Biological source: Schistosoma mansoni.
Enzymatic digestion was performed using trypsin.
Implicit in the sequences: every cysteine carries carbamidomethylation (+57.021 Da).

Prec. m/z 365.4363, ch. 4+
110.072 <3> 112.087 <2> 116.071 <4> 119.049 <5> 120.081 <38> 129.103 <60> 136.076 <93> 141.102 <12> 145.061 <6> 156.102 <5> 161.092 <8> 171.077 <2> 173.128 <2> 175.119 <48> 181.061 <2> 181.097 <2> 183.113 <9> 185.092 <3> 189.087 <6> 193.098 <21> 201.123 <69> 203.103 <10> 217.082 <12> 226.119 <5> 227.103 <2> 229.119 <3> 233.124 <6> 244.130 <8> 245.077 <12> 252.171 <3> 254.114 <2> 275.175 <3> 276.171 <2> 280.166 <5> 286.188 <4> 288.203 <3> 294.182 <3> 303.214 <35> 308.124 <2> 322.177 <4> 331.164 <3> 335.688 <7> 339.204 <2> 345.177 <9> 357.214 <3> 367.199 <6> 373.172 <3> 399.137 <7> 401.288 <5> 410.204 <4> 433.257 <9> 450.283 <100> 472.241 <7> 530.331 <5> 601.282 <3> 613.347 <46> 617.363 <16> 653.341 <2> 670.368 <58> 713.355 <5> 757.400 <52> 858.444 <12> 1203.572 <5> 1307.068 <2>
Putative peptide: DLKDETSGYFKR, 99%
Molecular formula: C64H99N17O22; Precursor mass error: +0.7 ppm; Backbone bonds with an ion: 10 of 11; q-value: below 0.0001; Protein: Annexin (G4VI63); Protein positions: 309-320; Taxon: Schistosoma mansoni; Precursor neutral mass: 1457.716 Da; Residues whose order the peaks leave open: D1-L2
Assigned peaks: y1 (175.119), y2 (303.214), y3 (450.283), y4 (613.347), y5 (670.368), y5 2+ (335.688), y6 (757.400), y7 (858.444), b2 (229.119), b3 (357.214), b4 (472.241), b5 (601.282), y2-NH3 (286.188), y3-NH3 (433.257), y5-NH3 (653.341), b3-H2O (339.204), a2 (201.123), int. SG (145.061), int. TS-CO (161.092), int. TS-H2O (171.077), int. TS (189.087), int. DE-CO (217.082), int. KD (244.130), int. DE (245.077), int. FK (276.171), int. SGY (308.124), int. KDE (373.172), imm(R-NH3) (112.087), imm(F) (120.081), imm(Y) (136.076)